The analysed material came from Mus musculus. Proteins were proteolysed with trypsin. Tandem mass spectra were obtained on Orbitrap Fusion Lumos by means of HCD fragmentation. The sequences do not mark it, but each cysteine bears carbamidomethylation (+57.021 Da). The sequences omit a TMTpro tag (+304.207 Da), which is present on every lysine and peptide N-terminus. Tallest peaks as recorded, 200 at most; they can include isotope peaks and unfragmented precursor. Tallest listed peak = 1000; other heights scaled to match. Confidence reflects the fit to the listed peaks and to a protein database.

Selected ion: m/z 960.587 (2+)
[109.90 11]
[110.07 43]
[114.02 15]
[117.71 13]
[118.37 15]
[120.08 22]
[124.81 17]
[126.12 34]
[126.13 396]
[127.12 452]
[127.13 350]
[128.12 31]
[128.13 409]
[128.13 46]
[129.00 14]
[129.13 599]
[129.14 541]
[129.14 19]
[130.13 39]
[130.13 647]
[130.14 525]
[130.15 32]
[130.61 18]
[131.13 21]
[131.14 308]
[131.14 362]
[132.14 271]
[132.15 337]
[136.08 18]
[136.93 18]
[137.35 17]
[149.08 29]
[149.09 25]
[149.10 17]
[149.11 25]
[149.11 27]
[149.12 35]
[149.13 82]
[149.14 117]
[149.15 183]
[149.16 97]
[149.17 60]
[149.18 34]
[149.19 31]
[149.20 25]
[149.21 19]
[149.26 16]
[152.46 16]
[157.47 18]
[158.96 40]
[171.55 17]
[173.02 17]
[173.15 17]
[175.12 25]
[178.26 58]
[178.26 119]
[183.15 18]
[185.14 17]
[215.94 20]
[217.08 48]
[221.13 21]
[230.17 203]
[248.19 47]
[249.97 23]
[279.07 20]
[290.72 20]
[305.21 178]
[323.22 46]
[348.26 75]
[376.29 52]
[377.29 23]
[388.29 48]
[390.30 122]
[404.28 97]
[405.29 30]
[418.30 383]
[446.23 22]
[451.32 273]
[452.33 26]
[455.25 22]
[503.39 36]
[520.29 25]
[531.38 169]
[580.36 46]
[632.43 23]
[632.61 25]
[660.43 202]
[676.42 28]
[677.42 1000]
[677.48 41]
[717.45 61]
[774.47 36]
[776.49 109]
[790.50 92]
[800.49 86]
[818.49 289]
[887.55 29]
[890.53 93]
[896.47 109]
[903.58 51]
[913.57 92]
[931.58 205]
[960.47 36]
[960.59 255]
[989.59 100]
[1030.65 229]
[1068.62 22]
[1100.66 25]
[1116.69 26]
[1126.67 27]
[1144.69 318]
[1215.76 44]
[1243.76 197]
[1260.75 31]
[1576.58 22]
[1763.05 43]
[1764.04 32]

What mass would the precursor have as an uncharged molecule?
The value is 1919.159 Da, the product of (m/z − 1.00728) and 2.

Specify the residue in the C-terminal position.
Lysine (K).

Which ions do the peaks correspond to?
  451.32 y1
  580.36 y2
  677.42 y3
  776.49 y4
  890.53 y5
  989.59 y6
  1260.75 y9
  418.30 b1
  531.38 b2
  660.43 b3
  717.45 b4
  818.49 b5
  931.58 b6
  1030.65 b7
  1144.69 b8
  1243.76 b9
  800.49 b5-H2O
  913.57 b6-H2O
  1126.67 b8-H2O
  390.30 a1
  503.39 a2
  632.43 a3
  790.50 a5
  903.58 a6
  1116.69 a8
  1215.76 a9
  960.59 prec^2+
  305.21 whole tag
  126.12 reporter ion
  126.13 reporter ion
  127.12 reporter ion
  127.13 reporter ion
  128.12 reporter ion
  128.13 reporter ion
  128.13 reporter ion
  129.13 reporter ion
  129.14 reporter ion
  129.14 reporter ion
  130.13 reporter ion
  130.13 reporter ion
  130.14 reporter ion
  130.15 reporter ion
  131.13 reporter ion
  131.14 reporter ion
  131.14 reporter ion
  132.14 reporter ion
  132.15 reporter ion
  452.33 y1 13C

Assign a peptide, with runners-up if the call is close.
LLEGTIVNVPEK
Confidence: 99%

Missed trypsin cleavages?
No site was missed.

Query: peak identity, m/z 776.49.
Assignment for m/z 776.49: y4, i.e. the last 4 residues (VPEK), charge 1+.